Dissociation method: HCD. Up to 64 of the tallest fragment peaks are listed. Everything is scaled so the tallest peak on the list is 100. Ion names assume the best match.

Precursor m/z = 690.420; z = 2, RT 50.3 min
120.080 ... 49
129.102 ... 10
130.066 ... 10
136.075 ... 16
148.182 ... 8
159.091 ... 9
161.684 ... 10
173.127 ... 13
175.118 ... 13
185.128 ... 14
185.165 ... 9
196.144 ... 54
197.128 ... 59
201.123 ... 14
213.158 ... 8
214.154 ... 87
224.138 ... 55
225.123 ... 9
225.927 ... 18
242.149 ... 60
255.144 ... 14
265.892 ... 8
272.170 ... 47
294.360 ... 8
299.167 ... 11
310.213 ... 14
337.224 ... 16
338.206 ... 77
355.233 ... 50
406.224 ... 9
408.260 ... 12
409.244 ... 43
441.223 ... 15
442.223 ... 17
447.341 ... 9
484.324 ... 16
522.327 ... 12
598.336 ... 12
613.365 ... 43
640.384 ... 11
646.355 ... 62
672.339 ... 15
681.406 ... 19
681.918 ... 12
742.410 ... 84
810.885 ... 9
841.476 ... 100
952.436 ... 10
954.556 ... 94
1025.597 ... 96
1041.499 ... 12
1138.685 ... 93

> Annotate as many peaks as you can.
y1 (175.12); y2 (272.17); y4 (484.32); y5 (613.37); y6 (742.41); y7 (841.48); y8 (954.56); y9 (1025.60); y10 (1138.69); b2 (242.15); b3 (355.23); y2-NH3 (255.14); b2-H2O (224.14); b2-NH3 (225.12); b3-H2O (337.22); b3-NH3 (338.21); b4-H2O (408.26); b4-NH3 (409.24); b5-NH3 (522.33); a2 (214.15); precursor-H2O++ (681.41); LA internal (185.13); LV-CO internal (185.17); LV internal (213.16); VLP internal (310.21)

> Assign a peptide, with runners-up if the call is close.
QLLALVEEVLPR (prob. 99%)

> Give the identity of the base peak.
m/z 841.476 = y7; the last 7 residues (VEEVLPR), charge 1+.